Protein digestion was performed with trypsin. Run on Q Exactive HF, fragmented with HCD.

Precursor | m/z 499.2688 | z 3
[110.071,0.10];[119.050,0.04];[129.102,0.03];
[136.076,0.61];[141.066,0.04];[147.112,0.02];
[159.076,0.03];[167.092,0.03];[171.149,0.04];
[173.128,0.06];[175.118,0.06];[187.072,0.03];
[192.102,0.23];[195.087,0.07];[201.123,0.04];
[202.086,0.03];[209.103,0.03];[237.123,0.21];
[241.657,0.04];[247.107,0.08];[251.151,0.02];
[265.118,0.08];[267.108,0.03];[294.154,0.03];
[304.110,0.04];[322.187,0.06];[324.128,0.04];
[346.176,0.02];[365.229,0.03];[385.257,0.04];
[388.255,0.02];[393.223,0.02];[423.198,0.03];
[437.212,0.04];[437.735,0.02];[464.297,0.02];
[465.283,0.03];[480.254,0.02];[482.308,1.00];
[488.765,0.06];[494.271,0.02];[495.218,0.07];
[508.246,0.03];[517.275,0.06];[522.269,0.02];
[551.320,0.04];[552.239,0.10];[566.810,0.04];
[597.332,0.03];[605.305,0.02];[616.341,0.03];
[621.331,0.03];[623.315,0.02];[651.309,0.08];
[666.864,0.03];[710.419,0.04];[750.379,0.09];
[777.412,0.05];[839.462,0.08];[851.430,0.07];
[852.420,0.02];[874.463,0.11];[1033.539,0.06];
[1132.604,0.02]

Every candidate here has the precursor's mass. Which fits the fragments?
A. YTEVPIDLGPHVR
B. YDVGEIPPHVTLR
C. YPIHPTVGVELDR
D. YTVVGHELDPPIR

Answer: D
Matches among the b and y ions: 4 for A, 2 for B, 2 for C and 15 for D.

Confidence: 0.99
Ions assigned: 110.071 [immonium H] | 136.076 [immonium Y] | 167.092 [internal-GH-CO] | 173.128 [internal-TV-CO] | 175.118 [y1] | 195.087 [internal-GH] | 201.123 [internal-TV] | 237.123 [a2] | 241.657 [y4²⁺] | 247.107 [b2-H2O] | 265.118 [b2] | 267.108 [internal-HE] | 294.154 [internal-VGH] | 324.128 [internal-GHE] | 346.176 [b3-H2O] | 385.257 [y3] | 393.223 [internal-VVGH] | 423.198 [internal-VGHE] | 437.212 [internal-GHEL] | 464.297 [y4-H2O] | 465.283 [y4-NH3] | 480.254 [y8-NH3²⁺] | 482.308 [y4] | 488.765 [y8²⁺] | 495.218 [internal-HELD] | 517.275 [y9²⁺] | 566.810 [y10²⁺] | 597.332 [y5] | 616.341 [y11²⁺] | 666.864 [y12²⁺] | 710.419 [y6] | 839.462 [y7] | 1033.539 [y9] | 1132.604 [y10]